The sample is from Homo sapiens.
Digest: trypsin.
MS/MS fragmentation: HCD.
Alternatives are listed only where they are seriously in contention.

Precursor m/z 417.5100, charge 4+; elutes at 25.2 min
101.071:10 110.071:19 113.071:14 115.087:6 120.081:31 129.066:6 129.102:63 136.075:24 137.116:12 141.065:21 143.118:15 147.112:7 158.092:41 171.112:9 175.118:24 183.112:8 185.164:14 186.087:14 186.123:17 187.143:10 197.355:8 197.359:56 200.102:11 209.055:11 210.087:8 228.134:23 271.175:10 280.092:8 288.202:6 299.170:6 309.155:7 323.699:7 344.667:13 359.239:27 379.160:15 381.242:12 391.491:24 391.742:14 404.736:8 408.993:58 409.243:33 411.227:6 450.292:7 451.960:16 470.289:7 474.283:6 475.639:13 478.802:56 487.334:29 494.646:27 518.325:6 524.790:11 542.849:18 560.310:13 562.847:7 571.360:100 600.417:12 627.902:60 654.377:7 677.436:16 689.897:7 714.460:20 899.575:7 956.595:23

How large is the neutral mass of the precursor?
A neutral mass of 1666.011 Da follows from (m/z − 1.00728) × 4.

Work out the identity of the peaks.
175.118 y1+, 288.202 y2+, 359.239 y3+, 487.334 y4+, 600.417 y5+, 714.460 y6+, 899.575 y8+, 450.292 y8++, 956.595 y9+, 478.802 y9++, 542.849 y10++, 571.360 y11++, 381.242 y11+++, 627.902 y12++, 677.436 y13++, 451.960 y13+++, 475.639 y14+++, 494.646 y15+++, 518.325 y16+++, 186.087 b2+, 271.175 y2-NH3+, 470.289 y9-NH3++, 562.847 y11-NH3++, 158.092 a2+, 101.071 int AG-CO, 129.066 int AG, 143.118 int AV-CO, 171.112 int AV, 186.123 int GK, 200.102 int AGA, 228.134 int NI, 299.170 int AGAV

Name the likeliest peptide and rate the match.
NAGAVIGKGGKNIKALR
Probability: 0.90

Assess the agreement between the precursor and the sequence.
The expected m/z is 417.5073, making the error +6.4 ppm.